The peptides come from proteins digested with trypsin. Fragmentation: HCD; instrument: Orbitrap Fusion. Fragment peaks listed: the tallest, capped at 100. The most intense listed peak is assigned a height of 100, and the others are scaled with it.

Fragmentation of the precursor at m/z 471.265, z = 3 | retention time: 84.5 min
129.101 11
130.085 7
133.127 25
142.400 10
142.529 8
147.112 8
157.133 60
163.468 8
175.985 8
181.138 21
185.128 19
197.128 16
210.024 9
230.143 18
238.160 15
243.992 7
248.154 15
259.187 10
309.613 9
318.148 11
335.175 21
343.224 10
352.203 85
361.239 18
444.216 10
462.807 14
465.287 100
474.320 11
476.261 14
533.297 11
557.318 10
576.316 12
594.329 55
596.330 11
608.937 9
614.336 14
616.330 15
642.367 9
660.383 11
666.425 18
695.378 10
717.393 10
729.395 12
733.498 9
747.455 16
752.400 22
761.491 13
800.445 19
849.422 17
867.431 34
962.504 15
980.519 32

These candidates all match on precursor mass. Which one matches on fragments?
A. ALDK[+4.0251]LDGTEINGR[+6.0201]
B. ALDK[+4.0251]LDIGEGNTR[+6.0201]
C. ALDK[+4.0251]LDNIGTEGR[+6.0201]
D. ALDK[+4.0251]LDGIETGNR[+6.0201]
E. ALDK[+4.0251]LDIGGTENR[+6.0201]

ALDK[+4.0251]LDGTEINGR[+6.0201], listed as A.

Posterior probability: 99%
Annotated peaks:
157.133	a_2+
181.138	y_1+
185.128	b_2+
238.160	y_2+
248.154	int. DK[+4.0251]
335.175	y_3-NH3+
352.203	y_3+
361.239	int. LDK[+4.0251]
465.287	y_4+
474.320	int. LDK[+4.0251]L
576.316	y_5-H2O+
594.329	y_5+
614.336	y_11++
616.330	b_12++
642.367	b_6-H2O+
660.383	b_6+
695.378	y_6+
752.400	y_7+
800.445	b_8-H2O+
849.422	y_8-H2O+
867.431	y_8+
962.504	y_9-H2O+
980.519	y_9+